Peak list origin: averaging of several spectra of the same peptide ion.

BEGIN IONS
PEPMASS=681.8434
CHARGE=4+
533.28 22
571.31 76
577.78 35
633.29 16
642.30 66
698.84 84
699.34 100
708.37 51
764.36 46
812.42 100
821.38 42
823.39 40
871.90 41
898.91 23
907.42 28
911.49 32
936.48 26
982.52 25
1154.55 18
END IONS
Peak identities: 533.28: b_10-18(2+), 571.31: y_5, 577.78: y_10(2+), 633.29: y_11-18(2+), 642.30: y_11(2+), 698.84: y_12(2+), 699.34: b_6, 708.37: y_6, 764.36: y_13(2+), 812.42: b_7, 821.38: y_14(2+), 823.39: y_7, 871.90: y_15(2+), 898.91: y_16-17(2+), 907.42: y_16(2+), 911.49: b_8, 936.48: y_8, 982.52: b_9, 1154.55: y_10
Proposed peptide: NMEKPVIVATNMLESMIDHPTPTR, 0.99
Monoisotopic mass: 2723.3445 Da | Share of listed intensity explained: 100% | Cleavages seen: 13 of 23

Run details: The sample comes from Zea mays. Fragmentation: CID.